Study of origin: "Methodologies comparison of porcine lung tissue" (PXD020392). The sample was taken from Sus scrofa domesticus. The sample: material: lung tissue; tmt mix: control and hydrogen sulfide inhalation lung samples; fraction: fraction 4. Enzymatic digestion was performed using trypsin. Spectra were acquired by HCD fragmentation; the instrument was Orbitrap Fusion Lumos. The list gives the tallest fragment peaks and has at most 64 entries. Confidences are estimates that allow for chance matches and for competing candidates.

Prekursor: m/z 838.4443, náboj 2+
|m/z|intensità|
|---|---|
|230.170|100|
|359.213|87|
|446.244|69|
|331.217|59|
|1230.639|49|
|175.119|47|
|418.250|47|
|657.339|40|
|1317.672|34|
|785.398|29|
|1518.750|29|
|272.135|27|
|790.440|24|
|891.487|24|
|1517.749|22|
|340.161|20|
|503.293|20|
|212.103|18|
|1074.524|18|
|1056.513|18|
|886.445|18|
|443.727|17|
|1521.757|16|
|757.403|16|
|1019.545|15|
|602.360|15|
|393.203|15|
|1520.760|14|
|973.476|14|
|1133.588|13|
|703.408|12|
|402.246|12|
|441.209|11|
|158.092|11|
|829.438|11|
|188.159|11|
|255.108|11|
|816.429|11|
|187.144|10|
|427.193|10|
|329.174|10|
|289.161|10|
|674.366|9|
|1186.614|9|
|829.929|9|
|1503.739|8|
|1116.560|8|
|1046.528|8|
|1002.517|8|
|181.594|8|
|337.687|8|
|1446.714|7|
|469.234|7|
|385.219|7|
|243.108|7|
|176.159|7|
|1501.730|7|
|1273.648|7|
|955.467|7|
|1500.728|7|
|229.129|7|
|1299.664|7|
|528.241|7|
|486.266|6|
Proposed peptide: (tmt)-ESPNQTSTVTLNR (confidence 0.99)
Mods: a TMT 6/10/11-plex tag on the N-terminus; Formula: C66[13C]4H119N20[15N]O26; Precursor mass error: +0.0 ppm; Backbone bonds with an ion: 12 of 12; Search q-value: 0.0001; Neutral mass: 1674.874 Da; Order not shown by the fragments: none
Peak identities: 158.09 y1-NH3 | 175.12 y1 | 212.10 int. PN | 230.17 cleaved tag | 243.11 int. NQ | 272.14 y2-NH3 | 289.16 y2 | 331.22 a1 | 340.16 int. PNQ | 359.21 b1 | 385.22 y3-NH3 | 402.25 y3 | 418.25 a2 | 427.19 int. SPNQ | 441.21 int. PNQT | 446.24 b2 | 486.27 y4-NH3 | 503.29 y4 | 528.24 int. PNQTS | 602.36 y5 | 657.34 b4 | 703.41 y6 | 757.40 a5 | 785.40 b5 | 790.44 y7 | 829.44 precursor-H2O 2+ | 829.93 precursor-NH3 2+ | 886.45 b6 | 891.49 y8 | 955.47 b7-H2O | 973.48 b7 | 1002.52 y9-NH3 | 1019.55 y9 | 1046.53 a8 | 1056.51 b8-H2O | 1074.52 b8 | 1116.56 y10-NH3 | 1133.59 y10 | 1230.64 y11 | 1299.66 y12-H2O | 1317.67 y12